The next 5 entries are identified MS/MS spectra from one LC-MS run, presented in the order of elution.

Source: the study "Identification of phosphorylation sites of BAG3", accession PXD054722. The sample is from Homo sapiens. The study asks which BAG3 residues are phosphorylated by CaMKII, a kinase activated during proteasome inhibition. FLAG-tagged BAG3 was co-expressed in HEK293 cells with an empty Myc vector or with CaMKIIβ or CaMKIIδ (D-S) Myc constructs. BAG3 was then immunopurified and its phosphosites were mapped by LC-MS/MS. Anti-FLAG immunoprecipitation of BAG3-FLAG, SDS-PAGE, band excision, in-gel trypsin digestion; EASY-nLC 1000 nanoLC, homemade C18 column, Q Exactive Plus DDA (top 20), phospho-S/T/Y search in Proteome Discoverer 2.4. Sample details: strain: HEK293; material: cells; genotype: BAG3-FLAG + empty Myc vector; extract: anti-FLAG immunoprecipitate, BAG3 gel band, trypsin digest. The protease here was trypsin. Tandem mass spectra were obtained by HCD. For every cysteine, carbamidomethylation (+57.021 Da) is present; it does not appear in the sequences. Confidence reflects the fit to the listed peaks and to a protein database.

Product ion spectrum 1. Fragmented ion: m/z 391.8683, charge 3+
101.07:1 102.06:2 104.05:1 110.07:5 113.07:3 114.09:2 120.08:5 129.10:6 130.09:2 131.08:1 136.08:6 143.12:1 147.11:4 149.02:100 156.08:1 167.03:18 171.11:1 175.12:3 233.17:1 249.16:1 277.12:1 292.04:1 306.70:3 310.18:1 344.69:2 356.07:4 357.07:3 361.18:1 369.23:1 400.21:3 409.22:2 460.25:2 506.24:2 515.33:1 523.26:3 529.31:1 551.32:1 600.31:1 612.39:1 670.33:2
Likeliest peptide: NELEHLQYK
Match probability: 90%
Calculated monoisotopic mass: 1172.5826 Da; Share of listed intensity explained: 17%; Source protein: BBSome complex member BBS7 (BBS7, Q8IWZ6); Location: 347-355
Fragment annotation:
mz,ion
101.07,imm. Q
102.06,imm. E
110.07,imm. H
129.10,y1-H2O
130.09,y1-NH3
136.08,imm. Y
147.11,y1
310.18,y2
344.69,y5²⁺
400.21,y6-H2O²⁺
409.22,y6²⁺
551.32,y4

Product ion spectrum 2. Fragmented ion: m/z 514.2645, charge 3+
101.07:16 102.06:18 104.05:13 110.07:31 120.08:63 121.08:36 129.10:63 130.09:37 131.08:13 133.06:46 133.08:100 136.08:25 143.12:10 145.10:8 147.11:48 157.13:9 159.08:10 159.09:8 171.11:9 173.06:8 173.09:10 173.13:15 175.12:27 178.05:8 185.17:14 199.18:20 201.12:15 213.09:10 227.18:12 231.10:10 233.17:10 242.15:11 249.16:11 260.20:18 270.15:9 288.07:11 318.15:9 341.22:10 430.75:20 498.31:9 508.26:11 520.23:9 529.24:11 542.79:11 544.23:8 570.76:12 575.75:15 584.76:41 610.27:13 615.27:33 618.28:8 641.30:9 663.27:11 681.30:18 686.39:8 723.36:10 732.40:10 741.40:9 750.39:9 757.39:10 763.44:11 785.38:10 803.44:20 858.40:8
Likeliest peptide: EEERHPDFQLLK
Match probability: 99%
Calculated monoisotopic mass: 1539.7682 Da; Share of listed intensity explained: 37%; Source protein: Putative RNA polymerase II subunit B1 CTD phosphatase RPAP2 (RPAP2, Q8IXW5); Location: 160-171
Fragment annotation:
mz,ion
101.07,imm. Q
102.06,a1
110.07,imm. H
120.08,imm. F
129.10,y1-H2O
130.09,y1-NH3
147.11,y1
231.10,a2
260.20,y2
430.75,y7²⁺
508.26,precursor-H2O³⁺
575.75,b9-H2O²⁺
584.76,b9²⁺
641.30,b10²⁺
681.30,b5
763.44,y6

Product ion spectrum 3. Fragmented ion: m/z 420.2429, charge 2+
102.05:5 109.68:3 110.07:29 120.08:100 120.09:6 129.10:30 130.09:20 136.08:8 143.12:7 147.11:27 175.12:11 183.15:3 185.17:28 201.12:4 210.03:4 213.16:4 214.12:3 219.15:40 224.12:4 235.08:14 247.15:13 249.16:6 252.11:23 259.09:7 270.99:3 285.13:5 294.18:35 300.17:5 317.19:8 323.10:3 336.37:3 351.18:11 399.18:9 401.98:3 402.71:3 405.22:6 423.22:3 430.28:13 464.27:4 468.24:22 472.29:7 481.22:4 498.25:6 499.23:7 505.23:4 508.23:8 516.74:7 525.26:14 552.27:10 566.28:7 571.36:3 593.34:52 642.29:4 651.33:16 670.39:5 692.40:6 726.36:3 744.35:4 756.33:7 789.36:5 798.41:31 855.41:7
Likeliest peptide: FVYIAAR
Match probability: 95%
Calculated monoisotopic mass: 838.4701 Da; Share of listed intensity explained: 34%; Source protein: Kelch-like protein 11 (KLHL11, Q9NVR0); Location: 503-509
Fragment annotation:
mz,ion
120.08,imm. F
136.08,imm. Y
175.12,y1
219.15,a2
247.15,b2
300.17,y3-NH3
317.19,y3
430.28,y4
593.34,y5
692.40,y6

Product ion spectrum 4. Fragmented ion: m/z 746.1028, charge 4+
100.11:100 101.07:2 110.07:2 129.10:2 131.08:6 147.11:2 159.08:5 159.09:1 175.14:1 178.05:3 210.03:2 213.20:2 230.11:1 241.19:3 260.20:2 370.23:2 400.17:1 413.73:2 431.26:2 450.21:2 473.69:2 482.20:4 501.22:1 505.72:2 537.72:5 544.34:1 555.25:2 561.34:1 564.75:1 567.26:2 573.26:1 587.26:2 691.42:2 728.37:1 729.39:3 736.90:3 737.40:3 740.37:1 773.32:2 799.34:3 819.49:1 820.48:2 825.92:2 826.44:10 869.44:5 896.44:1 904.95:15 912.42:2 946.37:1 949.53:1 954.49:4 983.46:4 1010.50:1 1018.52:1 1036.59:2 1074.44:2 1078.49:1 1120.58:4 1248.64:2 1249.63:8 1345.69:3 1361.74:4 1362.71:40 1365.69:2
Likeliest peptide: SAATHSPM[+15.9949]M[+15.9949]QVASGNGDRDPLPPGWEIK
Match probability: 99%
Calculated monoisotopic mass: 2980.3807 Da; Share of listed intensity explained: 31%; Source protein: BAG family molecular chaperone regulator 3 (BAG3, O95817); Location: 2-29
Fragment annotation:
mz,ion
101.07,imm. Q
110.07,imm. H
129.10,y1-H2O
131.08,a2
147.11,y1
159.08,b2
159.09,imm. W
230.11,b3
260.20,y2
400.17,b8²⁺
413.73,y7²⁺
450.21,b5-H2O
473.69,b9²⁺
537.72,b10²⁺
555.25,b6
567.26,internal-PPGWE
587.26,b11²⁺
728.37,y20³⁺
729.39,y6
799.34,b8
825.92,y15²⁺
826.44,y7
869.44,y16²⁺
896.44,y17-NH3²⁺
904.95,y17²⁺
946.37,b9
954.49,y18²⁺
1018.52,y19²⁺
1036.59,y9
1074.44,b10
1078.49,b21²⁺

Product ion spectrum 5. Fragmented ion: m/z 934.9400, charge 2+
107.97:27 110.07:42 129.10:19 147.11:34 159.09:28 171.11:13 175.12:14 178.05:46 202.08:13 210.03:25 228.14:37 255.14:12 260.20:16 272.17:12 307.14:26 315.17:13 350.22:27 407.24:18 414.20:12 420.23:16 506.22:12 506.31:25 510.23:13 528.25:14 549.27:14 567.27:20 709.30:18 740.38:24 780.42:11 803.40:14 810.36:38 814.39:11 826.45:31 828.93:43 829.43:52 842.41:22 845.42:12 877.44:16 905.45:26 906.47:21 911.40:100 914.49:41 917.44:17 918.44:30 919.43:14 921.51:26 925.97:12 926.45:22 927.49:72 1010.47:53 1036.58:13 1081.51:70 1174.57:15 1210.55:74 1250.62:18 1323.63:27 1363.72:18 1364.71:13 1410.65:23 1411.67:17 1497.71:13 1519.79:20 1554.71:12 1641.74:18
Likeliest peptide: INSGSSLEAVTTCELCK
Match probability: 99%
Calculated monoisotopic mass: 1867.8656 Da; Share of listed intensity explained: 38%; Source protein: E3 ubiquitin-protein ligase MARCHF7 (MARCHF7, Q9H992); Location: 592-608
Fragment annotation:
mz,ion
129.10,y1-H2O
147.11,y1
228.14,b2
307.14,y2
315.17,b3
420.23,y3
528.25,b6-H2O
549.27,y4
709.30,y5
810.36,y6
911.40,y7
1010.47,y8
1081.51,y9
1210.55,y10
1323.63,y11
1410.65,y12
1497.71,y13
1554.71,y14
1641.74,y15